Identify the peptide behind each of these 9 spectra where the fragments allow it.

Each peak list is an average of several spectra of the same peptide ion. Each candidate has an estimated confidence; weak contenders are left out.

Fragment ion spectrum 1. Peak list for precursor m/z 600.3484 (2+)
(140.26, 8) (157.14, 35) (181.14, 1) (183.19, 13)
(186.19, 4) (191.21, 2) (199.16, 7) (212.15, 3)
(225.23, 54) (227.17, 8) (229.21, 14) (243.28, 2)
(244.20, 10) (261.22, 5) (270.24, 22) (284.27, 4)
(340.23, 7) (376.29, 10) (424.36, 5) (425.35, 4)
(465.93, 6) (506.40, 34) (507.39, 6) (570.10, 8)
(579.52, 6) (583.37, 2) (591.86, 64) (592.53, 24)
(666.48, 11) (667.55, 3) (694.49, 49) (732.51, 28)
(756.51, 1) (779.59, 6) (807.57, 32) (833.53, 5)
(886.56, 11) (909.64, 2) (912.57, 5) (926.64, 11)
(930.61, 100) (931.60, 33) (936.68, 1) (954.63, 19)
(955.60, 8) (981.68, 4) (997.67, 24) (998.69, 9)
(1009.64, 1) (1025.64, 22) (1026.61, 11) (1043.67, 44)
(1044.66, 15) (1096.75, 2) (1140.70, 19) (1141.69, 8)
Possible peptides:
  RIPTPELFAR, probability 0.99
Formula: C55H90N16O14
Order not shown by the fragments: P5-E6
Peak identities: 506.40 y4; 732.51 y6; 833.53 y7; 930.61 y8; 465.93 y8(2+); 1043.67 y9; 270.24 b2; 694.49 b6; 807.57 b7; 954.63 b8; 1025.64 b9; 157.14 y1-H2O; 229.21 y2-NH3; 376.29 y3-NH3; 912.57 y8-H2O; 936.68 b8-H2O; 666.48 a6; 779.59 a7; 926.64 a8; 997.67 a9; 507.39 y4 isotope; 931.60 y8 isotope; 955.60 b8 isotope; 1044.66 y9 isotope

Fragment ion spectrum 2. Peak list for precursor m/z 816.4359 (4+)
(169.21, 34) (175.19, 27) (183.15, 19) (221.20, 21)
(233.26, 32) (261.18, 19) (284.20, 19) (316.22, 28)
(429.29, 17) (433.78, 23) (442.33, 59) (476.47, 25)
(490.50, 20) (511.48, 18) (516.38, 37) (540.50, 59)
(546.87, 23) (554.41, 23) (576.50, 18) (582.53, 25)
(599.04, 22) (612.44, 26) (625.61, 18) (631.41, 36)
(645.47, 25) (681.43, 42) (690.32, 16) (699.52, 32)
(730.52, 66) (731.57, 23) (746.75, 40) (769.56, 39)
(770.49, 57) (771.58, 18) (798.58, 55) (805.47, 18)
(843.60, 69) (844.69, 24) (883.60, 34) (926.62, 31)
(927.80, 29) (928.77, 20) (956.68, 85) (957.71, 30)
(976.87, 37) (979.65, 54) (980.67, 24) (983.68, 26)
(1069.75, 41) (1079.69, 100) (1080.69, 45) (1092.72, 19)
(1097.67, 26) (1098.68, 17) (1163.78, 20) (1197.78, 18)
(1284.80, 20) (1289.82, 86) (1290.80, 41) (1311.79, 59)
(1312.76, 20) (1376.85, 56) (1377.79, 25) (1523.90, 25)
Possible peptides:
  RLGN(deam)GISVQGNVDPAFLFSPLPVLTDEIHR, probability 0.99
Formula: C147H232N40O44
Order not shown by the fragments: R1-G3, G5-I6, P14-L17, P20-L21, P22-V23, T25-D26, E27-H29
Peak identities: 175.19 y1; 554.41 y4; 770.49 y6; 883.60 y7; 1079.69 y9; 1289.82 y11; 1376.85 y12; 1523.90 y13; 976.87 y17(2+); 979.65 y27(3+); 442.33 b4; 612.44 b6; 699.52 b7; 798.58 b8; 926.62 b9; 983.68 b10; 1097.67 b11; 599.04 b12(2+); 1311.79 b13; 1092.72 b21(2+); 681.43 b7-H2O; 645.47 y11(2+) or y17-H2O(3+); 771.58 y6 isotope; 1080.69 y9 isotope; 1098.68 b11 isotope; 1290.80 y11 isotope; 1312.76 b13 isotope; 1377.79 y12 isotope

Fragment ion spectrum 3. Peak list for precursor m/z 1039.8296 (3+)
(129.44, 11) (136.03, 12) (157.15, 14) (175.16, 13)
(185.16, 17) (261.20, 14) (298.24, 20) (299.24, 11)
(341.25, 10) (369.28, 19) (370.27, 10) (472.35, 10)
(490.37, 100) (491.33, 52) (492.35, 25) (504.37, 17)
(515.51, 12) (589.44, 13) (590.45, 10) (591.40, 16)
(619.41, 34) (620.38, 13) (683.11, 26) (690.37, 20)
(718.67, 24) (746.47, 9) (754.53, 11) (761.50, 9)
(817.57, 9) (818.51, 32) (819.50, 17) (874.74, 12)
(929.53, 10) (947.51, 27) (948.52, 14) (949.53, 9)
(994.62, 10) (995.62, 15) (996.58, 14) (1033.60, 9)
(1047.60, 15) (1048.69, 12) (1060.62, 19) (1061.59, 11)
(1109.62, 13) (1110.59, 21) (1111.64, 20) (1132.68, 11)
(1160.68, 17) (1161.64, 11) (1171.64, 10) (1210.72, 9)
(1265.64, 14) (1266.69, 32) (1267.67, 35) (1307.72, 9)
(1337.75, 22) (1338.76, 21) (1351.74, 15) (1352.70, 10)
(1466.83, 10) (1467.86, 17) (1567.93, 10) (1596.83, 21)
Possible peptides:
  REWFPPSFIFGAATSAYQ(deam)IEGAWNEGGK, probability 0.99
Formula: C146H201N35O42
Order not shown by the fragments: R1-W3, P5-S7, F10-G11, A13-A16, Y17-Q18, N24-E25, G26-K28
Peak identities: 261.20 y3; 504.37 y5; 690.37 y6; 761.50 y7; 818.51 y8; 947.51 y9; 1060.62 y10; 1352.70 y12; 1109.62 y21(2+); 472.35 b3; 619.41 b4; 1047.60 b8; 1160.68 b9; 683.11 b11(2+); 718.67 b12(2+); 929.53 y9-H2O; 1171.64 y11-H2O; 874.74 b16-H2O(2+); 591.40 a4; 1132.68 a9; 1307.72 b10 or b23(2+); 136.03 imm(Y); 620.38 b4 isotope; 819.50 y8 isotope; 948.52 y9 isotope; 1048.69 b8 isotope; 1061.59 y10 isotope; 1161.64 b9 isotope

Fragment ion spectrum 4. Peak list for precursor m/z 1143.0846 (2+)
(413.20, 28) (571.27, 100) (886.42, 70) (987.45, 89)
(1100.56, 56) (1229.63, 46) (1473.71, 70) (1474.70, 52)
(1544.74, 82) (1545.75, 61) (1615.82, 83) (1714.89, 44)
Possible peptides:
  SALEAVVAADEELTALQAEQAR, probability 0.90
Formula: C96H161N27O37
Order not shown by the fragments: S1-V6, D10-E11, A15-R22
Peak identities: 886.42 y8; 987.45 y9; 1100.56 y10; 1229.63 y11; 1473.71 y13; 1544.74 y14; 1615.82 y15; 1714.89 y16; 571.27 b6; 1474.70 y13 isotope; 1545.75 y14 isotope

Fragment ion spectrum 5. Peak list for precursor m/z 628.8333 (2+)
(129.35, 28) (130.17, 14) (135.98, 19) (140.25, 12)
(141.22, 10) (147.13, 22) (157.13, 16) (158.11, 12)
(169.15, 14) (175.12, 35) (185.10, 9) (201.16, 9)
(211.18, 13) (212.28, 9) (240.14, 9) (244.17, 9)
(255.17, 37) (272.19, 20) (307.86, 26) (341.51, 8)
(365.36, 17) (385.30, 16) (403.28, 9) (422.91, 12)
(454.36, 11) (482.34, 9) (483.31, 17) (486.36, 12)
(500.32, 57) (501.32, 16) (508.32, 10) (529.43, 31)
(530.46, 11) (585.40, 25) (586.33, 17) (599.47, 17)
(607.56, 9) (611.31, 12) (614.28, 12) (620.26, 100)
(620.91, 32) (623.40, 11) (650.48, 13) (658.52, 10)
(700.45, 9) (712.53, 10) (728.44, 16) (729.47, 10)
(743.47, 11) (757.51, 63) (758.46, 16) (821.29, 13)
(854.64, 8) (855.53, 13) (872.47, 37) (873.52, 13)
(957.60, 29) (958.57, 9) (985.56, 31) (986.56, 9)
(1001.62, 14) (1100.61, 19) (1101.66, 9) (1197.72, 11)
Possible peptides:
  RVEDVEGSLPR, probability 0.99
Formula: C52H89N17O19
Order not shown by the fragments: G7-L9
Peak identities: 175.12 y1; 272.19 y2; 529.43 y5; 658.52 y6; 757.51 y7; 872.47 y8; 1001.62 y9; 1100.61 y10; 500.32 b4; 599.47 b5; 728.44 b6; 985.56 b9; 157.13 y1-H2O; 255.17 y2-NH3; 454.36 y4-H2O; 482.34 b4-H2O; 483.31 b4-NH3; 700.45 a6; 957.60 a9; 385.30 b3 or y3; 855.53 y8-NH3 or b8-NH3; 620.26 precursor-H2O(2+); 530.46 y5 isotope; 758.46 y7 isotope; 873.52 y8 isotope; 986.56 b9 isotope; 1101.66 y10 isotope

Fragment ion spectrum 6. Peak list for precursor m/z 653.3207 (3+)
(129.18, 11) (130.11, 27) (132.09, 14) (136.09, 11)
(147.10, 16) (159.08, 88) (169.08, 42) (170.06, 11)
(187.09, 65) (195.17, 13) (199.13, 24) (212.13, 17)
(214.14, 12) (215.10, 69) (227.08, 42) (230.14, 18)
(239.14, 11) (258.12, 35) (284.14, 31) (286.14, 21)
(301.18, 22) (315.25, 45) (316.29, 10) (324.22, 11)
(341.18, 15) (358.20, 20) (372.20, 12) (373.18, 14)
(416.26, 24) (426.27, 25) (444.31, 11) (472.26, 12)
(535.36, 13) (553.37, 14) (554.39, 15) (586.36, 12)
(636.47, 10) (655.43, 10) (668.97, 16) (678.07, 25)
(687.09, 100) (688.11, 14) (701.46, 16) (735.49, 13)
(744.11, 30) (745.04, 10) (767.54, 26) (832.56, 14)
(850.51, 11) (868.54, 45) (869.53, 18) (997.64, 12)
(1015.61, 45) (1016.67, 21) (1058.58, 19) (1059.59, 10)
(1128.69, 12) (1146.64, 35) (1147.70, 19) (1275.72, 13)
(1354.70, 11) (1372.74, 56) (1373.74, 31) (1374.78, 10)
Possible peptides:
  VDAWNPEMFTLTHTPAK, probability 0.99
Formula: C89H132N22O26S
Order not shown by the fragments: V1-D2, L11-T12, P15-A16
Peak identities: 147.10 y1; 315.25 y3; 416.26 y4; 553.37 y5; 767.54 y7; 868.54 y8; 1015.61 y9; 1146.64 y10; 1275.72 y11; 1372.74 y12; 687.09 y12(2+); 744.11 y13(2+); 215.10 b2; 286.14 b3; 586.36 b5; 129.18 y1-H2O; 130.11 y1-NH3; 535.36 y5-H2O; 636.47 y6-H2O; 850.51 y8-H2O; 1354.70 y12-H2O; 678.07 y12-H2O(2+); 187.09 a2; 258.12 a3; 444.31 a4; 472.26 b4 or b8(2+); 159.08 imm(W); 869.53 y8 isotope; 1016.67 y9 isotope; 1147.70 y10 isotope; 1373.74 y12 isotope

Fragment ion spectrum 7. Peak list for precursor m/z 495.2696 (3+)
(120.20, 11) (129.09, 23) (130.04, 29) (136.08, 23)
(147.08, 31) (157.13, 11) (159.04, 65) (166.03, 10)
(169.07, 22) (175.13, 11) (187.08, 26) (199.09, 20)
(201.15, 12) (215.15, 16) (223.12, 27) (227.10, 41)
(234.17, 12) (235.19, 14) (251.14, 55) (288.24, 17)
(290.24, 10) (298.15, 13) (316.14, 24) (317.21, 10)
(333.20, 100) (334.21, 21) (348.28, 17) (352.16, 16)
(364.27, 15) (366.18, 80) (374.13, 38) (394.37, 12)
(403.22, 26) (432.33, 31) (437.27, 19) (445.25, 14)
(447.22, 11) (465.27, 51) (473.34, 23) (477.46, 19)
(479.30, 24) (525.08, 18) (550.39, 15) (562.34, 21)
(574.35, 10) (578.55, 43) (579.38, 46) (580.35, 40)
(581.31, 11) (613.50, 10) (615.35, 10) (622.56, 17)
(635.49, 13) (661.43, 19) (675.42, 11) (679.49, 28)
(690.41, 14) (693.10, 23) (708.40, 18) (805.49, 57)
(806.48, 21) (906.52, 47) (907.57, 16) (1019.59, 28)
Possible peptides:
  VDLHITPEFVWK, probability 0.98
Formula: C72H106N16O18
Order not shown by the fragments: L3-H4
Peak identities: 147.08 y1; 333.20 y2; 432.33 y3; 579.38 y4; 708.40 y5; 805.49 y6; 403.22 y6(2+); 906.52 y7; 1019.59 y8; 635.49 y10(2+); 693.10 y11(2+); 215.15 b2; 465.27 b4; 679.49 b6; 562.34 y4-NH3; 690.41 y5-H2O; 661.43 b6-H2O; 187.08 a2; 437.27 a4; 550.39 a5; 578.55 b5 or y9(2+); 120.20 imm(F); 159.04 imm(W); 806.48 y6 isotope; 907.57 y7 isotope

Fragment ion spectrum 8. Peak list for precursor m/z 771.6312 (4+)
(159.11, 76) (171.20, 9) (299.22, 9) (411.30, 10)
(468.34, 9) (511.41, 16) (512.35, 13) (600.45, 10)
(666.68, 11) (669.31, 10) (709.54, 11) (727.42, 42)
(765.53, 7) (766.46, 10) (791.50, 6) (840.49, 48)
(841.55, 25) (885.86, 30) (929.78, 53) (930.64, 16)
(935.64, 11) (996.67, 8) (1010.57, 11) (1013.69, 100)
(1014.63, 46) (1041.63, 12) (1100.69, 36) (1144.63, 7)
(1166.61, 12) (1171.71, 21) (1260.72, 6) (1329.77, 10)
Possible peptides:
  SHTNTADLLSWSATGPDASASPAASSRPSLK, probability 0.90
Formula: C130H207N39O48
Order not shown by the fragments: S1-D7, L9-W11, A13-D17, A18-S19, P22-S26, R27-K31
Peak identities: 600.45 y5; 1013.69 y10; 1100.69 y11; 1171.71 y12; 1329.77 y14; 885.86 y19(2+); 929.78 y20(2+); 727.42 b7; 840.49 b8; 996.67 y10-NH3; 468.34 b9-H2O(2+); 159.11 imm(W); 841.55 b8 isotope; 1014.63 y10 isotope

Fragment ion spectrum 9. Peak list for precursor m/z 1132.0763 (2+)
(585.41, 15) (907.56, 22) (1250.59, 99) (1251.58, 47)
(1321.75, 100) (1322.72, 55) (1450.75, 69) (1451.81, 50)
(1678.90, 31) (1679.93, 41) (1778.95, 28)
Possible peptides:
  VEASVVDLEAGTGETLYPGISR, probability 0.60
Peak identities: 1250.59 y12; 1321.75 y13; 1450.75 y14; 1678.90 y16; 585.41 b6; 1251.58 y12 isotope; 1322.72 y13 isotope; 1451.81 y14 isotope

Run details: Sample organism: Zea mays. For these spectra the fragmentation method was HCD. Fragment masses are of low resolution, good to about 0.5 m/z.